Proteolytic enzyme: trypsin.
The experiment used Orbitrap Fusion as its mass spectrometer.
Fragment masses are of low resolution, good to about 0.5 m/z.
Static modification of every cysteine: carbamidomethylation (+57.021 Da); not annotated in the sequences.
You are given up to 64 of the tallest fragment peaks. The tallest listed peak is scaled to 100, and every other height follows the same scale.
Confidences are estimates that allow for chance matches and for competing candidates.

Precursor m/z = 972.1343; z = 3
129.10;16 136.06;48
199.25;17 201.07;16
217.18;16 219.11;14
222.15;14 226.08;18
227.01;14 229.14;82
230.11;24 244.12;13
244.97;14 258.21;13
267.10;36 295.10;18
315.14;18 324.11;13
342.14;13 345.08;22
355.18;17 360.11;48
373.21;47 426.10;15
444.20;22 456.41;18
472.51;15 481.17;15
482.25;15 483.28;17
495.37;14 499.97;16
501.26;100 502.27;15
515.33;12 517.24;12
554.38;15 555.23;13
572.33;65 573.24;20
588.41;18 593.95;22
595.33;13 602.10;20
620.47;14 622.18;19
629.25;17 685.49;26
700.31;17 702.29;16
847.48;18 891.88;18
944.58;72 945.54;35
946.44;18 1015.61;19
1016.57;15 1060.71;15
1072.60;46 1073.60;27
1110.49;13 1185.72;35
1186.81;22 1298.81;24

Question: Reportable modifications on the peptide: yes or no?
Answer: The answer is no.

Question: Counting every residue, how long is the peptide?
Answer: A total of 26 residues.

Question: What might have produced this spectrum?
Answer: IDMYADGTQDLMMMIIGAPFKAPQEK [very high]

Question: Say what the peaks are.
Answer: 501.26 y4+, 229.14 b2+, 944.58 y8+, 572.33 y5+, 360.11 b3+, 136.06 immonium Y, 1072.60 y10+, 1185.72 y11+, 945.54 y8+ isotope, 1073.60 y10+ isotope, 1298.81 y12+, 1186.81 y11+ isotope, 573.24 y5+ isotope, 1015.61 y9+, 847.48 y7+, 483.28 y4-H2O+, 700.31 y6+, 201.07 a2+, 129.10 y1-H2O+, 1016.57 y9+ isotope, 502.27 y4+ isotope, 1110.49 b10+, 258.21 y2-H2O+, 342.14 b3-H2O+

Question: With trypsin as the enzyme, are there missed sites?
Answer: Number missed: 1, directly after K21.